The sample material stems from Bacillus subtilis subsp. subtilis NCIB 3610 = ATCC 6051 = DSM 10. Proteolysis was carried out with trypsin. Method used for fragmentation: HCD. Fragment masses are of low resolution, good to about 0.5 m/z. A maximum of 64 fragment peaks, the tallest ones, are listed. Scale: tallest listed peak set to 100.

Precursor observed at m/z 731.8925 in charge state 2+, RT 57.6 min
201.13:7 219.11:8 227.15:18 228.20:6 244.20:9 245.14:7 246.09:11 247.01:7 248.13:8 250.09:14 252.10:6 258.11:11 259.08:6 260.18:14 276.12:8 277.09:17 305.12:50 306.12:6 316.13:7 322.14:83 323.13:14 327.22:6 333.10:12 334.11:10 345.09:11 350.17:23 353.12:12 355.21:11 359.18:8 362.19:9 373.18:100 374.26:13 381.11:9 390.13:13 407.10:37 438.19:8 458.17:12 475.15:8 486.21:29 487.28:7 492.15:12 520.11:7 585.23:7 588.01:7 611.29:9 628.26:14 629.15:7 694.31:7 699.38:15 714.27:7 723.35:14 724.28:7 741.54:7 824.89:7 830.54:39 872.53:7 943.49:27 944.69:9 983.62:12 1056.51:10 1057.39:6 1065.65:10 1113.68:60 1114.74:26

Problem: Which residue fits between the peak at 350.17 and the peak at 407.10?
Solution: The gap is 56.93, which matches glycine (G), residue mass 57.02.

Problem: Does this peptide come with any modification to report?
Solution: No modifications to list.

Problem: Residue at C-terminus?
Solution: Lysine, K.

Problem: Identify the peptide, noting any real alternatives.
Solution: WYGLIMNVLPEK
ID confidence: 0.99

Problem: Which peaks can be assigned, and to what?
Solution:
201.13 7 unassigned
219.11 8 unassigned
227.15 18 unassigned
228.20 6 unassigned
244.20 9 unassigned
245.14 7 unassigned
246.09 11 unassigned
247.01 7 unassigned
248.13 8 unassigned
250.09 14 unassigned
252.10 6 unassigned
258.11 11 y(2)-18
259.08 6 unassigned
260.18 14 unassigned
276.12 8 y(2)
277.09 17 unassigned
305.12 50 unassigned
306.12 6 unassigned
316.13 7 unassigned
322.14 83 a(2)
323.13 14 unassigned
327.22 6 unassigned
333.10 12 b(2)-17
334.11 10 unassigned
345.09 11 unassigned
350.17 23 b(2)
353.12 12 unassigned
355.21 11 y(3)-18
359.18 8 unassigned
362.19 9 unassigned
373.18 100 y(3)
374.26 13 y(3) M+1
381.11 9 unassigned
390.13 13 b(3)-17
407.10 37 b(3)
438.19 8 unassigned
458.17 12 unassigned
475.15 8 unassigned
486.21 29 y(4)
487.28 7 y(4) M+1
492.15 12 a(4)
520.11 7 unassigned
585.23 7 y(5)
588.01 7 unassigned
611.29 9 unassigned
628.26 14 unassigned
629.15 7 unassigned
694.31 7 unassigned
699.38 15 y(6)
714.27 7 unassigned
723.35 14 unassigned
724.28 7 unassigned
741.54 7 unassigned
824.89 7 unassigned
830.54 39 y(7)
872.53 7 unassigned
943.49 27 y(8)
944.69 9 unassigned
983.62 12 unassigned
1056.51 10 y(9)
1057.39 6 y(9) M+1
1065.65 10 unassigned
1113.68 60 y(10)
1114.74 26 y(10) M+1

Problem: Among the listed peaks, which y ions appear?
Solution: y2, y3, y4, y5, y6, y7, y8, y9 and y10.

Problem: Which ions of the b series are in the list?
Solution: b2 and b3.

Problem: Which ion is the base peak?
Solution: The peak at m/z 373.18 is assigned to y(3), which represents the last 3 residues (PEK), charge 1+.